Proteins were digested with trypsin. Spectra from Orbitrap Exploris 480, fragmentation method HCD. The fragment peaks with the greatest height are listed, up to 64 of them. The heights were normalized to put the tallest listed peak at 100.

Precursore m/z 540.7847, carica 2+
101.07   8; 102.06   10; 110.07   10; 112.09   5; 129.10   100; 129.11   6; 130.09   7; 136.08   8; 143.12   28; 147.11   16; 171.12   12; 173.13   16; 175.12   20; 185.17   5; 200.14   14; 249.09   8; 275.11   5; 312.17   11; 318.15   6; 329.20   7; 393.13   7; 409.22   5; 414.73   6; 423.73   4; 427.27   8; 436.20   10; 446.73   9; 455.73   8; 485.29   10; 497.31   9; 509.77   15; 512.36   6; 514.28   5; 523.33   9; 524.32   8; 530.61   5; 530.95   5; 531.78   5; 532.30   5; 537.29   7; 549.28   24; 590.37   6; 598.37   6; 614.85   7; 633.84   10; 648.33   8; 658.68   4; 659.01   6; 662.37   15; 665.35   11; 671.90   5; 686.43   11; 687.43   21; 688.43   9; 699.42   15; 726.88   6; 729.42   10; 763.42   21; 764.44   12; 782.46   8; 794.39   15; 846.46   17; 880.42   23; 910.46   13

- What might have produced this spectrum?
  AVM(+15.99)TLLM(+15.99)GGR
ID confidence: very strong, 99%

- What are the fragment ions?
  immonium R-NH3: 112.09
immonium R: 129.11
a2+: 143.12
b2+: 171.12
y1+: 175.12
b3+: 318.15
y8-CH4SO++: 423.73
y4+: 436.20
y8-H2O++: 446.73
y8++: 455.73
y5-CH4SO+: 485.29
precursor-H2O++: 531.78
y5+: 549.28
y6-CH4SO+: 598.37
y6+: 662.37
y7-CH4SO+: 699.42
y7+: 763.42
y8-CH4SO+: 846.46
y8+: 910.46
Probably co-isolated: VKLTSEAVEQQYAR (3+, m/z 541.29): y3+ 409.22, y5+ 665.35, b7+ 729.42, y6+ 794.39